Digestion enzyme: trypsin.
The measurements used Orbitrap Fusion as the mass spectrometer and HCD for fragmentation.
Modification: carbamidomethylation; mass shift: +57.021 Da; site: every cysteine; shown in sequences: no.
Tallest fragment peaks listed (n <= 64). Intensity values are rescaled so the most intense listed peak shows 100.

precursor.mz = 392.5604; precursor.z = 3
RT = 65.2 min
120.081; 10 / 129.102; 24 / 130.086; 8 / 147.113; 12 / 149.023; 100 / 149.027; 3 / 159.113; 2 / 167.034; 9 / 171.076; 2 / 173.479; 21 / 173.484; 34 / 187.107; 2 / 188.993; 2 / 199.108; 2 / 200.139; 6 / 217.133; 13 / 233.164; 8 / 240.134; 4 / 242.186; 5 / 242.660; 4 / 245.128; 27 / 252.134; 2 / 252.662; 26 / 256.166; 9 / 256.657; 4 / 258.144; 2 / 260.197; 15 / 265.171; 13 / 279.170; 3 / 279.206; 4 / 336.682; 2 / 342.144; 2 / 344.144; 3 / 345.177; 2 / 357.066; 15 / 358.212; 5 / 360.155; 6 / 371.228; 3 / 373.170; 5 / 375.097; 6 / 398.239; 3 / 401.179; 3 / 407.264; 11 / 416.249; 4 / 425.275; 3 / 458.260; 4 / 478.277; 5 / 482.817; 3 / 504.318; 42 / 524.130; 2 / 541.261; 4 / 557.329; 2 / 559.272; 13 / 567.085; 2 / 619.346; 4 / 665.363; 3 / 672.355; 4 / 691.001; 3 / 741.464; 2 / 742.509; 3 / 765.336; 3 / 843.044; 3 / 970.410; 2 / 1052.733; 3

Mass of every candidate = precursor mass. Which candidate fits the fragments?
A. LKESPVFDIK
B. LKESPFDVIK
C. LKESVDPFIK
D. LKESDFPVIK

It's C: LKESVDPFIK. Series b and y, matched ions: 5 for A, 5 for B, 13 for C and 5 for D.

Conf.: 0.99
Peak annotations: 120.081 = Imm-F; 129.102 = y_1-H2O; 130.086 = y_1-NH3; 147.113 = y_1; 242.186 = b_2; 252.662 = y_4(2+); 260.197 = y_2; 279.170 = b_5(2+); 336.682 = b_6(2+); 345.177 = int KES; 358.212 = int PFI; 360.155 = int DPF; 371.228 = b_3; 407.264 = y_3; 458.260 = b_4; 504.318 = y_4; 557.329 = b_5; 619.346 = y_5; 672.355 = b_6